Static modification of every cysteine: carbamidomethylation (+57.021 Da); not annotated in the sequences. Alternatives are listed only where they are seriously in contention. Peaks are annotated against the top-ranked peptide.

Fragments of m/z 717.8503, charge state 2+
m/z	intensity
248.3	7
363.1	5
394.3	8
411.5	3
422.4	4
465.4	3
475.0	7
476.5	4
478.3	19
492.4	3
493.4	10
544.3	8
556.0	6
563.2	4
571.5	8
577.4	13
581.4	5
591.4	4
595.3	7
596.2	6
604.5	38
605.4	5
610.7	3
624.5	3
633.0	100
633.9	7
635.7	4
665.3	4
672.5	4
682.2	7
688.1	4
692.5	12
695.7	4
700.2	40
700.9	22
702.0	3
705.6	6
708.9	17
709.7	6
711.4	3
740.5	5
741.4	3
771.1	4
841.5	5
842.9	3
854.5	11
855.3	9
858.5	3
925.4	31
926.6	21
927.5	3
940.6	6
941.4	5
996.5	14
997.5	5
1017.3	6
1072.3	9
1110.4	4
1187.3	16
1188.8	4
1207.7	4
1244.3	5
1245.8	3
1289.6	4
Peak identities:
y2+	248.3
y3+	363.1
b5-NH3+	422.4
y4+	478.3
b6-H2O+	492.4
b6-NH3+	493.4
b7-H2O+	563.2
y5+	577.4
b7+	581.4
y11++	604.5
y12++	633.0
parent-H2O++	708.9
y6+	740.5
y6+ 13C	741.4
b9-NH3+	841.5
y7+	854.5
b9+	858.5
y8+	925.4
b10-NH3+	940.6
y9+	996.5
y9+ 13C	997.5
b11+	1072.3
y11+	1207.7
Peptide: GLGPNAANYVDDTK 0.99
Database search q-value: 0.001 | Species: Serendipita vermifera

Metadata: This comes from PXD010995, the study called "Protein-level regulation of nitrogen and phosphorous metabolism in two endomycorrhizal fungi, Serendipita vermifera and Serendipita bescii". Sample origin: Serendipita vermifera MAFF 305830. The proteins were cleaved with trypsin. The fragment scans are low resolution (about ±0.5 m/z).